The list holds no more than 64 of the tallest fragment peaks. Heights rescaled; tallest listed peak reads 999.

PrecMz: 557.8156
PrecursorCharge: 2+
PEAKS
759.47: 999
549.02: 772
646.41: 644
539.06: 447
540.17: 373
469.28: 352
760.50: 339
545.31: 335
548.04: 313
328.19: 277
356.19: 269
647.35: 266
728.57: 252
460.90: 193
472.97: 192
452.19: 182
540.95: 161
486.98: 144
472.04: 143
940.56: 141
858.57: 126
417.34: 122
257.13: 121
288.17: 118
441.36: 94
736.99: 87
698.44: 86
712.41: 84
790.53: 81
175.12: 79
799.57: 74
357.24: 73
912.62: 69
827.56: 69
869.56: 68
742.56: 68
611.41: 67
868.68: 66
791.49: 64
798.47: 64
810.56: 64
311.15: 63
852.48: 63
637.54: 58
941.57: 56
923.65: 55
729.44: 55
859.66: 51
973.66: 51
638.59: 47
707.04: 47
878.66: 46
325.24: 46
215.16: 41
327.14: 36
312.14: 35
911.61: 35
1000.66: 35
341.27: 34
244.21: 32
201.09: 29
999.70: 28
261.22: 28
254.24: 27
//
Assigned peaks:
  175.12 y1 +R
  288.17 y2 +L
  417.34 y3 +E
  545.31 y4 +Q
  646.41 y5 +T
  759.47 y6 +L
  858.57 y7 +V
  486.98 y8^2+ +N
  257.13 b3 +AAN
  356.19 b4 +V
  469.28 b5 +L
  698.44 b7 +TQ
  827.56 b8 +E
  940.56 b9 +L
  452.19 b5-17
  328.19 a4
  549.02 precursor-18^2+
  357.24 b4 isotope
  647.35 y5 isotope
  760.50 y6 isotope
  859.66 y7 isotope
  941.57 b9 isotope
Best hit: AANVLTQELR, 99%
Elemental formula: C47H83N15O16; Monoisotopic mass: 1113.6142 Da; Intensity explained: 59%; Bonds covered: 8 of 9; Protein: Aldehyde dehydrogenase (D5086_0000180860, A0A4U5PW83); Location: 15-24; Measured neutral mass: 1113.617 Da

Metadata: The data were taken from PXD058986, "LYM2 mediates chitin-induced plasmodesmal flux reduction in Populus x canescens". The material is from Populus tremula x Populus alba. The study asks whether poplar LYM2 paralogs and PcLYM2-2 splice variants are made as proteins and bind chitin. Leaf protein extracts of soil-grown grey poplar were enriched on chitin magnetic beads, and the pull-downs were separated by SDS-PAGE, digested in-gel and analysed by LC-MS/MS; there is no control group. Conditions of this sample: strain: INRA 717-1B4; material: leaf; extract: chitin bead affinity pull-down, SDS-PAGE gel slice in-gel tryptic digest. The proteins were cleaved with trypsin. Acquisition was done on LTQ Orbitrap Velos. Fragment m/z values are accurate only to about 0.5.